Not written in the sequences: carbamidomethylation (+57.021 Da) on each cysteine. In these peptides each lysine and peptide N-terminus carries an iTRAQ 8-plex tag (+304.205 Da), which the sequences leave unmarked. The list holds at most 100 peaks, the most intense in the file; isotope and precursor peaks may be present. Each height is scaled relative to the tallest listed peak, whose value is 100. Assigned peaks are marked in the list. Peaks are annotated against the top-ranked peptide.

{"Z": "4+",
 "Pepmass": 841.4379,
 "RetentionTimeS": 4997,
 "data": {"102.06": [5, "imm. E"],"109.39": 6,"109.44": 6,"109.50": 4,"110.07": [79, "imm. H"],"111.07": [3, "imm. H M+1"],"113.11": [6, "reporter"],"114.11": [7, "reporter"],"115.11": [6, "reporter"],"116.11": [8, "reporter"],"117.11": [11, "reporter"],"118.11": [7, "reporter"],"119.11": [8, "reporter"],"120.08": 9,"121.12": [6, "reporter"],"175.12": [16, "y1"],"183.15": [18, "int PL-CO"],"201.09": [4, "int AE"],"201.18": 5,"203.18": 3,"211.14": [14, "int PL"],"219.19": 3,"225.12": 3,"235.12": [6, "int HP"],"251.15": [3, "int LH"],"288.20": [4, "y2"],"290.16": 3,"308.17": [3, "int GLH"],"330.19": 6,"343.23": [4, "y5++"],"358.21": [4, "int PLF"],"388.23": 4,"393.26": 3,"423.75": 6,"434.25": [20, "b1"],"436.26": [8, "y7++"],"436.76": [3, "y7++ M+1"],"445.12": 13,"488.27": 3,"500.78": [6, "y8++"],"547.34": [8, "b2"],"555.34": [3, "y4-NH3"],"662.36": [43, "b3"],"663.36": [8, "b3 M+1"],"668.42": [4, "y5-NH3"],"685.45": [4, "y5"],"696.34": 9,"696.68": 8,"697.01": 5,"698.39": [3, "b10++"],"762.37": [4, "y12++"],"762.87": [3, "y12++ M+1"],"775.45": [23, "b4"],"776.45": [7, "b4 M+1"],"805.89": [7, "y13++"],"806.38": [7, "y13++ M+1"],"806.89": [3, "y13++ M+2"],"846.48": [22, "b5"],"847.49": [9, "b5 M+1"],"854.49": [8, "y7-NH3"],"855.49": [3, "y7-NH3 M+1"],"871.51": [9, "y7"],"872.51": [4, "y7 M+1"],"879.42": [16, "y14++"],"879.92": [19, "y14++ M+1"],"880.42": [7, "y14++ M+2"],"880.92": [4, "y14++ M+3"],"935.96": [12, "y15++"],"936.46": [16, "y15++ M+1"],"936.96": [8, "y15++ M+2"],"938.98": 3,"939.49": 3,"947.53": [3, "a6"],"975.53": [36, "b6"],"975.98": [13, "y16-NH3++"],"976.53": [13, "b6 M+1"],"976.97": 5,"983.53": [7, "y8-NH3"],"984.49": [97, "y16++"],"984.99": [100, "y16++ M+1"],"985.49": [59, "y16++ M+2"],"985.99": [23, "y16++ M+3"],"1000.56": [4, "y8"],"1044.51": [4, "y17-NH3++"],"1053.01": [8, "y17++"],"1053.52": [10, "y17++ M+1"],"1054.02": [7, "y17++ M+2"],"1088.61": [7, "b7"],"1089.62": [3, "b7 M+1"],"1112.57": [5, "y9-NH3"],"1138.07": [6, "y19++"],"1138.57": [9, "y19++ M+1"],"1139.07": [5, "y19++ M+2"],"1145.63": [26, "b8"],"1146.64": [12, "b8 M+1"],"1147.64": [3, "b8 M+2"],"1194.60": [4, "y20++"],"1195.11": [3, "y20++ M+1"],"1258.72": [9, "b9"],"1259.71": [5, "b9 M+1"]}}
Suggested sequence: ELDLAELGLHPLFSSCFEEGELQRLR (firm, 99%)
Modified residues: only the fixed ones | Molecular formula: C142[13C]7H236N39[15N]O46S | Calculated monoisotopic mass: 3361.7283 Da | Share of listed intensity explained: 90% | Bond coverage: 19 of 25 | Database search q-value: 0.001 | Protein: ATP-dependent RNA helicase DDX54 (Ddx54, D3ZHY6) | Order taken from the database: S15-E18, G20-E21, L22-R24

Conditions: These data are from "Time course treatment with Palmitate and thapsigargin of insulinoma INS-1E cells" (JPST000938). Species of origin: Rattus rattus. Proteins digested, iTRAQ 8-plex labelled, pooled, fractionated by liquid chromatography (fractions each run separately), analysed by LC-MS/MS on LTQ Orbitrap Velos. The sample: material: INS-1E insulinoma cells; strain: INS-1E. Protein cleavage by trypsin. Instrument used: LTQ Orbitrap Velos. Fragmentation used: HCD.